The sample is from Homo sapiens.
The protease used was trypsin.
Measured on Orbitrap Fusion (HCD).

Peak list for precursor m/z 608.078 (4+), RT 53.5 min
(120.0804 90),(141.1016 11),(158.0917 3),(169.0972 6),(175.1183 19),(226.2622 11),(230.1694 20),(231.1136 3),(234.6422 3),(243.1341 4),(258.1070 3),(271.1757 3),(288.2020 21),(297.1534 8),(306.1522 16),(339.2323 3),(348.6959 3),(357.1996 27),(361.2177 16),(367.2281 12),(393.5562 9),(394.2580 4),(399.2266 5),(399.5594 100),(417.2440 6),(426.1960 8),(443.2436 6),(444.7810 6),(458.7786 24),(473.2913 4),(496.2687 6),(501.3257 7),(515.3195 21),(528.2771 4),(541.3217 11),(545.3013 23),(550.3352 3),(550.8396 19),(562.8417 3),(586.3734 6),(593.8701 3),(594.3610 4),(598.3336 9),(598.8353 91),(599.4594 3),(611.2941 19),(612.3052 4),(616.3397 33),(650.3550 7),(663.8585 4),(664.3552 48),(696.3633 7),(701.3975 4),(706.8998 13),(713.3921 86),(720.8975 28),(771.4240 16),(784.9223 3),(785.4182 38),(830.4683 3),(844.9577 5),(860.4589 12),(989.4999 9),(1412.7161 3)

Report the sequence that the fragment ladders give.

Since the precursor at m/z 608.078 has charge 4+, its neutral mass is 2428.283 Da.

y ions in order from the C-terminus, measured from water plus a proton (19.018):
y1 175.1183: +156.1005 = R
y2 288.2020: +113.0837 = L/I
y3 417.2440: +129.0420 = E
y4 545.3013: +128.0573 = Q
y5 616.3397: +71.0384 = A
y6 713.3921: +97.0524 = P
y7 860.4589: +147.0668 = F
y8 989.4999: +129.0410 = E
From the end of the y ladder to the whole peptide (MH+): 1439.79 = a gap that this step does not resolve

Series: b; read from: N-terminus; start: a proton (1.007):
b1 367.2281: +366.2208 = H with the terminal +229.16
b2 496.2687: +129.0406 = E
b3 611.2941: +115.0254 = D

Across the two ladders, b 611.2941 to the complement of y 989.4999: 829.50 = a gap that this step does not resolve

So far the sequence reads [TMT6plex]-HED<gap 829.50>EFPAQELR, with masses in place of the unread parts. L stands for leucine or isoleucine, which have the same mass.

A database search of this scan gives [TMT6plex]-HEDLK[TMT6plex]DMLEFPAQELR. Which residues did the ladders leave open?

829.50: LK[TMT6plex]DML, 829.493 by calculation
Whole peptide: calculated 2428.283 Da, measured 2428.283.

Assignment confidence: 0.99
Peak identities:
m/z 175.1183: y1
m/z 288.2020: y2
m/z 417.2440: y3
m/z 545.3013: y4
m/z 616.3397: y5
m/z 713.3921: y6
m/z 357.1996: y6²⁺
m/z 860.4589: y7
m/z 989.4999: y8
m/z 367.2281: b1
m/z 496.2687: b2
m/z 611.2941: b3
m/z 306.1522: b3²⁺
m/z 541.3217: b5²⁺
m/z 361.2177: b5³⁺
m/z 598.8353: b6²⁺
m/z 399.5594: b6³⁺
m/z 664.3552: b7²⁺
m/z 443.2436: b7³⁺
m/z 720.8975: b8²⁺
m/z 785.4182: b9²⁺
m/z 158.0917: y1-NH3
m/z 271.1757: y2-NH3
m/z 528.2771: y4-NH3
m/z 598.3336: y5-H2O
m/z 696.3633: y6-NH3
m/z 339.2323: a1
m/z 141.1016: internal PA-CO
m/z 169.0972: internal PA
m/z 243.1341: internal LE
m/z 258.1070: internal QE
m/z 297.1534: internal PAQ
m/z 426.1960: internal PAQE
m/z 473.2913: internal K[TMT6plex]D
m/z 586.3734: internal DLK[TMT6plex]
m/z 701.3975: internal DLK[TMT6plex]D
m/z 120.0804: F immonium
m/z 230.1694: tag ion